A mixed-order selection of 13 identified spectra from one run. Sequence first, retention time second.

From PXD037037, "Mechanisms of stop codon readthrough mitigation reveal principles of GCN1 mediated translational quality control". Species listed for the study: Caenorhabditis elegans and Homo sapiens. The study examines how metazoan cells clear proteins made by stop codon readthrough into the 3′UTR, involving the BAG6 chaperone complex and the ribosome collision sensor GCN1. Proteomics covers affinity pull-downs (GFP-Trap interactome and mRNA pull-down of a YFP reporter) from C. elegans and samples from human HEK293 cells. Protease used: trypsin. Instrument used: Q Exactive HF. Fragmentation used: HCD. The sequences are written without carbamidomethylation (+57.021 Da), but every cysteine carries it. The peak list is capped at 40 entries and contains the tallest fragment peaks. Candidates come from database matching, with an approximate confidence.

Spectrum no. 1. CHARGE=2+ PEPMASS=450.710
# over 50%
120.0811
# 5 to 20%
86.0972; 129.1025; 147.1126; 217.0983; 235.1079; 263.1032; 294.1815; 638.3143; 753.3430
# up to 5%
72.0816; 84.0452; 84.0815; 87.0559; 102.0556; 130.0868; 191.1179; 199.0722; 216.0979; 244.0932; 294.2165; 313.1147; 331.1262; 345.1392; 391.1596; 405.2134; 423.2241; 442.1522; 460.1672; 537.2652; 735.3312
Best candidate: FDTNEFK
Assignment confidence: near certain, 99%
Assigned peaks: y1+ at 147.1126, y2+ at 294.1815, y3+ at 423.2241, y4+ at 537.2652, y5+ at 638.3143, y6+ at 753.3430, b2+ at 263.1032, y1-H2O+ at 129.1025, y1-NH3+ at 130.0868, y3-H2O+ at 405.2134, y6-H2O+ at 735.3312, a2+ at 235.1079, int. TN at 216.0979, int. NE at 244.0932, int. DTN-H2O at 313.1147, int. DTN at 331.1262, int. TNE at 345.1392, int. NEF at 391.1596, int. DTNE at 460.1672, Imm-E-H2O at 84.0452, Imm-K-NH3 at 84.0815, Imm-N at 87.0559, Imm-E at 102.0556, Imm-F at 120.0811
Retention time: 58.2 min

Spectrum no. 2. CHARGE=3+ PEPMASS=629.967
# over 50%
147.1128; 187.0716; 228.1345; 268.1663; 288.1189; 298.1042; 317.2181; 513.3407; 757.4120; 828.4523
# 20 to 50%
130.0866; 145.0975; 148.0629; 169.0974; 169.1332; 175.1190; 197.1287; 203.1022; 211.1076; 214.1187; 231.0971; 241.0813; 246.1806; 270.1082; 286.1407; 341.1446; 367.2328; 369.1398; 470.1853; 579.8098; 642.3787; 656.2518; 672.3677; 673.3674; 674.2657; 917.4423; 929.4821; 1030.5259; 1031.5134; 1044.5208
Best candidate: EEGATGEVADTADEPVAVK
Assignment confidence: near certain, 99%
Assigned peaks: y1+ at 147.1128, y2+ at 246.1806, y3+ at 317.2181, y5+ at 513.3407, y6+ at 642.3787, y7+ at 757.4120, y8+ at 828.4523, y9+ at 929.4821, y10+ at 1044.5208, b7+ at 674.2657, y1-NH3+ at 130.0866, b2-H2O+ at 241.0813, b3-H2O+ at 298.1042, b4-H2O+ at 369.1398, b5-H2O+ at 470.1853, b7-H2O+ at 656.2518, a2+ at 231.0971, a3+ at 288.1189, int. PV-CO at 169.1332, int. EG at 187.0716, int. PV at 197.1287, int. PVA at 268.1663, int. GEV at 286.1407, int. PVAV at 367.2328
Retention time: 74.9 min

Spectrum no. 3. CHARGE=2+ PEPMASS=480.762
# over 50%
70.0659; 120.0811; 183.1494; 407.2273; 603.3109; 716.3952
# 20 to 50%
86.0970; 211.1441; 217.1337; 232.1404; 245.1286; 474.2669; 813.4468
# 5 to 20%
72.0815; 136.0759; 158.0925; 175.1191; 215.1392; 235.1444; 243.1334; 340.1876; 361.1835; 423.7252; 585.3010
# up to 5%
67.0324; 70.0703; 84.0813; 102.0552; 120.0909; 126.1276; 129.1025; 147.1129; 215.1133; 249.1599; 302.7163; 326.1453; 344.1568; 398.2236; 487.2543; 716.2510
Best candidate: FPLEIEGR
Assignment confidence: near certain, 99%
Assigned peaks: y1+ at 175.1191, y2+ at 232.1404, y3+ at 361.1835, y4+ at 474.2669, y5+ at 603.3109, y6+ at 716.3952, y7+ at 813.4468, y7++ at 407.2273, b2+ at 245.1286, b4+ at 487.2543, y1-NH3+ at 158.0925, y2-NH3+ at 215.1133, y3-NH3+ at 344.1568, y5-H2O+ at 585.3010, y7-H2O++ at 398.2236, a2+ at 217.1337, int. PL-CO at 183.1494, int. PL at 211.1441, int. LE-CO at 215.1392, int. LE at 243.1334, int. PLE at 340.1876, Imm-P at 70.0659, Imm-L/I at 86.0970, Imm-E at 102.0552, Imm-F at 120.0811
Retention time: 97.4 min

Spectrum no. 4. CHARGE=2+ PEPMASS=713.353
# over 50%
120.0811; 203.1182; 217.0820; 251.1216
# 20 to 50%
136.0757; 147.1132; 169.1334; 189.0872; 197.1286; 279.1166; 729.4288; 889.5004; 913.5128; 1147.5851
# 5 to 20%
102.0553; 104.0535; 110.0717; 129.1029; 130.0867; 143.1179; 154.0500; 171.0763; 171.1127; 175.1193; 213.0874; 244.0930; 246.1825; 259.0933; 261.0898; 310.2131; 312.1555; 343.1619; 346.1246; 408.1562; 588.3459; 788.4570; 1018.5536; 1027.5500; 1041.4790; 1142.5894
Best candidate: FMEETSLNEVVK
Assignment confidence: near certain, 99%
Assigned peaks: y1+ at 147.1132, y2+ at 246.1825, y5+ at 588.3459, y7+ at 788.4570, y8+ at 889.5004, y9+ at 1018.5536, y10+ at 1147.5851, b2+ at 279.1166, b3+ at 408.1562, y1-H2O+ at 129.1029, y1-NH3+ at 130.0867, a2+ at 251.1216, int. NEV at 343.1619, Imm-E at 102.0553, Imm-M at 104.0535, Imm-F at 120.0811
Retention time: 102.9 min

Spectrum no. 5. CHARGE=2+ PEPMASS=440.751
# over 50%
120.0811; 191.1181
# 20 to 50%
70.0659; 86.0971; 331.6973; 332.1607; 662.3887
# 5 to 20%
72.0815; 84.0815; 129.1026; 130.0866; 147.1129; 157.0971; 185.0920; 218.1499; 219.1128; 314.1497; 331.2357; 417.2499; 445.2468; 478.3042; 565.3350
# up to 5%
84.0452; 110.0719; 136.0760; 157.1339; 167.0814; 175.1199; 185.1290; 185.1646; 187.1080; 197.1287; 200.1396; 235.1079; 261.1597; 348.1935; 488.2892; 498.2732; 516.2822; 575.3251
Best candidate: AFPSFLAK
Assignment confidence: near certain, 99%
Assigned peaks: y1+ at 147.1129, y2+ at 218.1499, y3+ at 331.2357, y4+ at 478.3042, y5+ at 565.3350, y6+ at 662.3887, y6++ at 331.6973, b2+ at 219.1128, y1-H2O+ at 129.1026, y1-NH3+ at 130.0866, y2-H2O+ at 200.1396, a2+ at 191.1181, int. PS-CO at 157.0971, int. LA-CO at 157.1339, int. PS-H2O at 167.0814, int. PS at 185.0920, int. LA at 185.1290, int. SF at 235.1079, int. FL at 261.1597, int. FPS-H2O at 314.1497, int. FPS at 332.1607, int. SFL at 348.1935, int. PSFL at 445.2468, int. PSFLA at 516.2822, Imm-P at 70.0659, Imm-K-NH3 at 84.0815, Imm-L/I at 86.0971, Imm-F at 120.0811
Retention time: 108.8 min

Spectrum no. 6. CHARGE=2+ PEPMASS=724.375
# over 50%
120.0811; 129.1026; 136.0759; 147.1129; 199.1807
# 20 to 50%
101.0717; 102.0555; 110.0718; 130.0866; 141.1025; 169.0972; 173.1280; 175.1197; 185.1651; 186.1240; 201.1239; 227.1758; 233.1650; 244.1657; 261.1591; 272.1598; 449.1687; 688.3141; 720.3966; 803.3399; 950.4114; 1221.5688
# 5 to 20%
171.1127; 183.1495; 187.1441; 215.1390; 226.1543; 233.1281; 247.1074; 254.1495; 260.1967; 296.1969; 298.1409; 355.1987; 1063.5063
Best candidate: LLSALFDAEDEPK
Assignment confidence: near certain, 99%
Assigned peaks: y1+ at 147.1129, y2+ at 244.1657, y6+ at 688.3141, y7+ at 803.3399, y8+ at 950.4114, y11+ at 1221.5688, b2+ at 227.1758, y1-H2O+ at 129.1026, y1-NH3+ at 130.0866, y2-H2O+ at 226.1543, y3-H2O+ at 355.1987, b3-H2O+ at 296.1969, a2+ at 199.1807, int. LS-CO at 173.1280, int. LS at 201.1239, int. LF-CO at 233.1650, int. LSA-H2O at 254.1495, int. LF at 261.1591, int. LSA at 272.1598, Imm-E at 102.0555, Imm-F at 120.0811
Retention time: 128.3 min

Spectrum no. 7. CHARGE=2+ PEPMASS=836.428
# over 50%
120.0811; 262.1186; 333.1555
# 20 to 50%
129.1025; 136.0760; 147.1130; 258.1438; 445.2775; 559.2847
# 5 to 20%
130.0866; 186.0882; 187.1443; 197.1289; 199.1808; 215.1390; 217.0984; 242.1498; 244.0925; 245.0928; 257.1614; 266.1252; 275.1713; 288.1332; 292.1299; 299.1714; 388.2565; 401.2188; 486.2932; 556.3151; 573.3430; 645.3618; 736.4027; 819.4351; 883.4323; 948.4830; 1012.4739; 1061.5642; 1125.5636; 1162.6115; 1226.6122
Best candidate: FNALTLEM[Oxidation]YQGIQK
Assignment confidence: near certain, 99%
Assigned peaks: y1+ at 147.1130, y2+ at 275.1713, y3+ at 388.2565, y4+ at 445.2775, y5+ at 573.3430, y6+ at 736.4027, y7+ at 883.4323, y8+ at 1012.4739, y9+ at 1125.5636, y10+ at 1226.6122, b2+ at 262.1186, b3+ at 333.1555, y1-H2O+ at 129.1025, y1-NH3+ at 130.0866, y2-H2O+ at 257.1614, y2-NH3+ at 258.1438, y5-NH3+ at 556.3151, y7-CH4SO+ at 819.4351, y8-CH4SO+ at 948.4830, y9-CH4SO+ at 1061.5642, y10-CH4SO+ at 1162.6115, b2-NH3+ at 245.0928, int. NA at 186.0882, int. LT-CO at 187.1443, int. LT-H2O at 197.1289, int. LT at 215.1390, int. IQ at 242.1498, int. YQ at 292.1299, int. NAL at 299.1714, Imm-F at 120.0811, Imm-Y at 136.0760
Retention time: 120.0 min

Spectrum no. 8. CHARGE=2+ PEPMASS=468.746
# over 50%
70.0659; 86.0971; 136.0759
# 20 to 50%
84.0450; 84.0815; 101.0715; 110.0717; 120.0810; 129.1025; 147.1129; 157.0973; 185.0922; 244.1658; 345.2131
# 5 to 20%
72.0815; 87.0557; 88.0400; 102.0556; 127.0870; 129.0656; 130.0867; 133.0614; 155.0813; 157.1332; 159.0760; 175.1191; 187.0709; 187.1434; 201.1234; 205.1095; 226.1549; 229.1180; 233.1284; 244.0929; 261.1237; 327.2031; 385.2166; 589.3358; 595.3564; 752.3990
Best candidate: SPYPFPTK
Assignment confidence: near certain, 98%
Assigned peaks: y1+ at 147.1129, y3+ at 345.2131, y5+ at 589.3358, y6+ at 752.3990, b2+ at 185.0922, y1-H2O+ at 129.1025, y1-NH3+ at 130.0867, y3-H2O+ at 327.2031, a2+ at 157.0973, int. PY-CO at 233.1284, int. PY at 261.1237, Imm-P at 70.0659, Imm-K-NH3 at 84.0815, Imm-F at 120.0810, Imm-Y at 136.0759
Retention time: 72.0 min

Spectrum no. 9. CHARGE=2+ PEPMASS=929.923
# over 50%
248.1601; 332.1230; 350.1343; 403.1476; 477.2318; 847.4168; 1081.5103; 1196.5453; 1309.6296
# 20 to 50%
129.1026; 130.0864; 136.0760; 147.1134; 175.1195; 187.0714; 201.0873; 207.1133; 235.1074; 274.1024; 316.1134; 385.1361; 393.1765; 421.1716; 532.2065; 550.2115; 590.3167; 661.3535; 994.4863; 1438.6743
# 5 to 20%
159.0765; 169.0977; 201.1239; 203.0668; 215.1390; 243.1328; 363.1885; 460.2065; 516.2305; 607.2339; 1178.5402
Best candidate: FSDAEIDSFGEALNDTK
Assignment confidence: near certain, 99%
Assigned peaks: y1+ at 147.1134, y2+ at 248.1601, y3+ at 363.1885, y4+ at 477.2318, y5+ at 590.3167, y6+ at 661.3535, y8+ at 847.4168, y9+ at 994.4863, y10+ at 1081.5103, y11+ at 1196.5453, y12+ at 1309.6296, y13+ at 1438.6743, b2+ at 235.1074, b3+ at 350.1343, b4+ at 421.1716, b5+ at 550.2115, y1-H2O+ at 129.1026, y1-NH3+ at 130.0864, y4-NH3+ at 460.2065, y11-H2O+ at 1178.5402, b3-H2O+ at 332.1230, b5-H2O+ at 532.2065, a2+ at 207.1133, a4+ at 393.1765, int. DA-CO at 159.0765, int. DA at 187.0714, int. AE at 201.0873, int. SD at 203.0668, int. EI-CO at 215.1390, int. EI at 243.1328, int. SDA at 274.1024, int. DAE at 316.1134, int. SDAE at 403.1476
Retention time: 131.3 min

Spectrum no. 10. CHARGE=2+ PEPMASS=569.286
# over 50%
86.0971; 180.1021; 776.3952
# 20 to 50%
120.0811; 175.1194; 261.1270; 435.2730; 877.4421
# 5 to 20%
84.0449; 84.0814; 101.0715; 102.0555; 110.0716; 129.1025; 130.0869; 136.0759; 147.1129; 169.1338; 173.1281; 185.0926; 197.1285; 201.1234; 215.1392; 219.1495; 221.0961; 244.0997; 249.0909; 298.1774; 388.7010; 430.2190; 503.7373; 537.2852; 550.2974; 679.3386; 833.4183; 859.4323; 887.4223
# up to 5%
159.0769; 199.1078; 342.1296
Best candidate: LM[Oxidation]TPEDFIR
Assignment confidence: near certain, 99%
Assigned peaks: y1+ at 175.1194, y3+ at 435.2730, y4+ at 550.2974, y5+ at 679.3386, y6+ at 776.3952, y6++ at 388.7010, y7+ at 877.4421, b2+ at 261.1270, y7-H2O+ at 859.4323, y7-H2O++ at 430.2190, y8-H2O++ at 503.7373, b2-CH4SO+ at 197.1285, b3-CH4SO+ at 298.1774, prec-CH4SO++ at 537.2852, int. TP at 199.1078, int. M[Oxidation]T-CO at 221.0961, int. M[Oxidation]T at 249.0909, int. PED at 342.1296, Imm-E-H2O at 84.0449, Imm-L/I at 86.0971, Imm-E at 102.0555, Imm-F at 120.0811
Retention time: 101.7 min

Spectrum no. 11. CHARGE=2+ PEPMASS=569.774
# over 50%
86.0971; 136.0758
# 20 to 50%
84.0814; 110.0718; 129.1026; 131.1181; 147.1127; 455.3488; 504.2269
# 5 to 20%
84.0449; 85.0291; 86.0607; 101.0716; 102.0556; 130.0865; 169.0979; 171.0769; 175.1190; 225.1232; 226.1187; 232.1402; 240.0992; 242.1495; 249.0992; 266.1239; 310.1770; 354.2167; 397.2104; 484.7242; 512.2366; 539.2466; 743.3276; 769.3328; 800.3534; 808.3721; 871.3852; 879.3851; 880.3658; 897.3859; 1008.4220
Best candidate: IQQEQDSYK
Assignment confidence: near certain, 99%
Assigned peaks: y1+ at 147.1127, y2+ at 310.1770, y3+ at 397.2104, y4+ at 512.2366, y6+ at 769.3328, y7+ at 897.3859, b2+ at 242.1495, y1-H2O+ at 129.1026, y1-NH3+ at 130.0865, y7-H2O+ at 879.3851, y7-NH3+ at 880.3658, y8-NH3+ at 1008.4220, y8-H2O++ at 504.2269, b2-NH3+ at 225.1232, Imm-E-H2O at 84.0449, Imm-K-NH3 at 84.0814, Imm-L/I at 86.0971, Imm-Q at 101.0716, Imm-E at 102.0556, Imm-Y at 136.0758
Retention time: 19.6 min

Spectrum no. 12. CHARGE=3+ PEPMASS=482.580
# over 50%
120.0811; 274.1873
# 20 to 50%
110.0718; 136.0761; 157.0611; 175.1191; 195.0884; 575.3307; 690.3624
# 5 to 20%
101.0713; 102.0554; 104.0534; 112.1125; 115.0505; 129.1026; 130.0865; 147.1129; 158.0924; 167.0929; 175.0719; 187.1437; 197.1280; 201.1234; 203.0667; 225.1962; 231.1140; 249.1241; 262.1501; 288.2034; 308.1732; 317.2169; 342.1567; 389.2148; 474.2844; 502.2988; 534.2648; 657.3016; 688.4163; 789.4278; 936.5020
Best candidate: SDIGHFVGMLDVR
Assignment confidence: near certain, 99%
Assigned peaks: y1+ at 175.1191, y2+ at 274.1873, y3+ at 389.2148, y4+ at 502.2988, y6+ at 690.3624, y7+ at 789.4278, y8+ at 936.5020, b2+ at 203.0667, b6+ at 657.3016, y1-NH3+ at 158.0924, a2+ at 175.0719, int. GH-CO at 167.0929, int. GH at 195.0884, int. IGH at 308.1732, int. GHF at 342.1567, Imm-M at 104.0534, Imm-H at 110.0718, Imm-F at 120.0811
Retention time: 130.0 min

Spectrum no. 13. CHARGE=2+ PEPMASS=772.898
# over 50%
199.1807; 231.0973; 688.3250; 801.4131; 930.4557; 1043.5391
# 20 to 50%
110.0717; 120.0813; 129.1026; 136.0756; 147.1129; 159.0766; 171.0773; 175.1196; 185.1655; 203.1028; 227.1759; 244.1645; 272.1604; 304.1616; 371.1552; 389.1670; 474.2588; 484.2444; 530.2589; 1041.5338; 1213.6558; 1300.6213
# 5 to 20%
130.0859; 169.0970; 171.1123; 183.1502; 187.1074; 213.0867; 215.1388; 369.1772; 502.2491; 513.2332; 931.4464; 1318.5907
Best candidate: TETGIIELGTPEER
Assignment confidence: near certain, 99%
Assigned peaks: y1+ at 175.1196, y2+ at 304.1616, y4+ at 530.2589, y6+ at 688.3250, y7+ at 801.4131, y8+ at 930.4557, y9+ at 1043.5391, y11+ at 1213.6558, b2+ at 231.0973, b4+ at 389.1670, b5+ at 502.2491, y4-NH3+ at 513.2332, b2-H2O+ at 213.0867, b4-H2O+ at 371.1552, b5-H2O+ at 484.2444, a2+ at 203.1028, a5+ at 474.2588, int. TG at 159.0766, int. GI at 171.1123, int. II-CO at 199.1807, int. II at 227.1759, int. TGI at 272.1604
Retention time: 101.3 min